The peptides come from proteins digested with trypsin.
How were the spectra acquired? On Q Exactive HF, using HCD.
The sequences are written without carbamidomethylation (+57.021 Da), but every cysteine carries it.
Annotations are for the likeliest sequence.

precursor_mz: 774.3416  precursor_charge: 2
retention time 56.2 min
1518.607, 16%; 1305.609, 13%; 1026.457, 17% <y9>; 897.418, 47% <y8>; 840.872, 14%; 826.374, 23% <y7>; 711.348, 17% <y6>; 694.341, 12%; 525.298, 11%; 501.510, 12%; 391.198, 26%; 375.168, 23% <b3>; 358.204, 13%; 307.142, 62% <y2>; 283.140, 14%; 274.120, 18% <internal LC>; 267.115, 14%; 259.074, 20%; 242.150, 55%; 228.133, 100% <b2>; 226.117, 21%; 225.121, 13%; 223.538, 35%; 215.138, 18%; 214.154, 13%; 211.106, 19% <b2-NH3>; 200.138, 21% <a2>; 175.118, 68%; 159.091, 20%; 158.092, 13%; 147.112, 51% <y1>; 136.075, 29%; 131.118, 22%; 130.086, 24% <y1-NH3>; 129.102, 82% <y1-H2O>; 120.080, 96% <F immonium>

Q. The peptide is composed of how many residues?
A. It has 13 residues.

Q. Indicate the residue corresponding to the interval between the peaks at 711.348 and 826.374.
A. Delta = 115.026; match: asparagine (N) with deamidation (residue mass 115.027).

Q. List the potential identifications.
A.
#1 VQM[+15.9949]FEAN[+0.9840]GSFLCK	99%

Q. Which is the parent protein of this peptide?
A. E3 ubiquitin-protein ligase TRIM71 (Trim71, Q1PSW8), residues 805 to 817.

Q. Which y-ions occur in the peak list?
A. y1, y2, y6, y7, y8 and y9.

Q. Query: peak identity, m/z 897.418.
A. What appears at m/z 897.418 is y8, namely the last 8 residues (ANGSFLCK), charge 1+.

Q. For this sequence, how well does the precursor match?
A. By calculation the m/z is 774.3471, which means an error of -7.1 ppm.